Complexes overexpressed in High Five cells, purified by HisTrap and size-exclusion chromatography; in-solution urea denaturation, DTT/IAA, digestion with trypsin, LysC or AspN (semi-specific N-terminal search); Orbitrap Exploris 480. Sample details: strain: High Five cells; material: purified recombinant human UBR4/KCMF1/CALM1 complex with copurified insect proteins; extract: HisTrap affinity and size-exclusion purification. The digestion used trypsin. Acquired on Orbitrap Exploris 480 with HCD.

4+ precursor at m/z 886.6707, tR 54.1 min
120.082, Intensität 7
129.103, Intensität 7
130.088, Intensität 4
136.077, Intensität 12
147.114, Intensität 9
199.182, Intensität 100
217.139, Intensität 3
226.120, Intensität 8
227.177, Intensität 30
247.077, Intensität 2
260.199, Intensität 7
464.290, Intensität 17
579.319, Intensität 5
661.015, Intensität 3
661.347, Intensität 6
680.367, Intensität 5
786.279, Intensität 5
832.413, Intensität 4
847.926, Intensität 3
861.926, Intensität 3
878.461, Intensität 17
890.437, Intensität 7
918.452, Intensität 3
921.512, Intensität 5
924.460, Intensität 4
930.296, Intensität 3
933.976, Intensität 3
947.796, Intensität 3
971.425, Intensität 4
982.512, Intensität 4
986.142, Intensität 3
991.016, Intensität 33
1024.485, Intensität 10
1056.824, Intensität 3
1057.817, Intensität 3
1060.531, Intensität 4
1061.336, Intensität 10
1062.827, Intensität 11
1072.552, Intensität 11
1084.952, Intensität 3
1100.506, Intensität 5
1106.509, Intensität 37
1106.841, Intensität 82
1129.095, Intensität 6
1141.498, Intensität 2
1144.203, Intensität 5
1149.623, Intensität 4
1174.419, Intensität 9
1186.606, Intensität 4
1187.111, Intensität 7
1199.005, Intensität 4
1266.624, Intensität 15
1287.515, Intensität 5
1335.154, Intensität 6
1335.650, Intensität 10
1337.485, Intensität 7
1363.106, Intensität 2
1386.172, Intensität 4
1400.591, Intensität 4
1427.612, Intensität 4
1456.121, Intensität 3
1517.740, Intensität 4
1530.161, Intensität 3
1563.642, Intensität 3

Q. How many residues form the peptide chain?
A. Length: 30 residues.

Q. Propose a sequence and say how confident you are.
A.
#1 LIMDDDATHC[+57.0215]DIYPQPTRHDLDQLTDGFLK: 99%

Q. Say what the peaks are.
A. Imm-F = 120.08, y1-H2O = 129.10, y1-NH3 = 130.09, Imm-Y = 136.08, y1 = 147.11, a2 = 199.18, internal PQ = 226.12, b2 = 227.18, internal MD = 247.08, y2 = 260.20, y4 = 464.29, y5 = 579.32, y17+++ = 661.02, y17+++ isotope = 661.35, y6 = 680.37, y15++ = 878.46, y22+++ = 890.44, y8 = 921.51, y16-NH3++ = 933.98, y24+++ = 947.80, y17-NH3++ = 982.51, y25+++ = 986.14, y17++ = 991.02, y26+++ = 1024.49, y27+++ = 1062.83, y18++ = 1072.55, y28+++ = 1106.51, y28+++ isotope = 1106.84, y19++ = 1129.10, y29+++ = 1144.20, y10 = 1149.62, y20++ = 1186.61, y20++ isotope = 1187.11, y21++ = 1266.62, b11 = 1287.52, y22++ = 1335.15, y22++ isotope = 1335.65, b12 = 1400.59

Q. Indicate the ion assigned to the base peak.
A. m/z 199.182 = a2; the first 2 residues (LI), charge 1+, minus CO.

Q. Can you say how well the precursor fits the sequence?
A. Theoretical m/z = 886.6684, thus error = +2.6 ppm.

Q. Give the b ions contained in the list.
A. b2, b11 and b12.

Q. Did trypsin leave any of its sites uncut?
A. Yes; the enzyme missed 1, after R18.